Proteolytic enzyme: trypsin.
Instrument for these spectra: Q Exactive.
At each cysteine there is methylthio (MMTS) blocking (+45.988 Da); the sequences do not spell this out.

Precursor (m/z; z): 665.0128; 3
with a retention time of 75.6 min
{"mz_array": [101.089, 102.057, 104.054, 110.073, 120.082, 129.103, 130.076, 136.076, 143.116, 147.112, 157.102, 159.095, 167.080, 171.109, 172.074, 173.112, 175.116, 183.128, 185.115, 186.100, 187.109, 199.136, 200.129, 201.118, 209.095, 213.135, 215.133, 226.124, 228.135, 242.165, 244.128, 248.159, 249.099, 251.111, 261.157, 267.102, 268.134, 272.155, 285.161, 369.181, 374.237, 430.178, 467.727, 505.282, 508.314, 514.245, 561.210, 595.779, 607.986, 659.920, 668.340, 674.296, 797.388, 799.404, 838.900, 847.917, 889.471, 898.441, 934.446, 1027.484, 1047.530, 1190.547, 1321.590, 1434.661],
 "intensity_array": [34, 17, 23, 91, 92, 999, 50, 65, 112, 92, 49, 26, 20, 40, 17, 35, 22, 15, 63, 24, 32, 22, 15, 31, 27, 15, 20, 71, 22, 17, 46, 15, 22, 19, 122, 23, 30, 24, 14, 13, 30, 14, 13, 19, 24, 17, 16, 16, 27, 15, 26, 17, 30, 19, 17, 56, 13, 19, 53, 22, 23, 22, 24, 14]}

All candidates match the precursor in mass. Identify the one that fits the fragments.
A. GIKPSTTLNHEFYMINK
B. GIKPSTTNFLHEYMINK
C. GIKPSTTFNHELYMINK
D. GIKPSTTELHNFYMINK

B (GIKPSTTNFLHEYMINK). Matched b and y ion counts: 8 for A, 11 for B, 9 for C and 8 for D.

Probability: 0.99
Interpreted peaks:
m/z 104.054: Imm-M
m/z 110.073: Imm-H
m/z 120.082: Imm-F
m/z 129.103: y1-H2O+
m/z 136.076: Imm-Y
m/z 143.116: a2+
m/z 147.112: y1+
m/z 171.109: b2+
m/z 244.128: y2-NH3+
m/z 261.157: y2+
m/z 374.237: y3+
m/z 467.727: y7++
m/z 505.282: y4+
m/z 561.210: HEYM internal
m/z 668.340: y5+
m/z 797.388: y6+
m/z 838.900: y14-H2O++
m/z 847.917: y14++
m/z 934.446: y7+
m/z 1047.530: y8+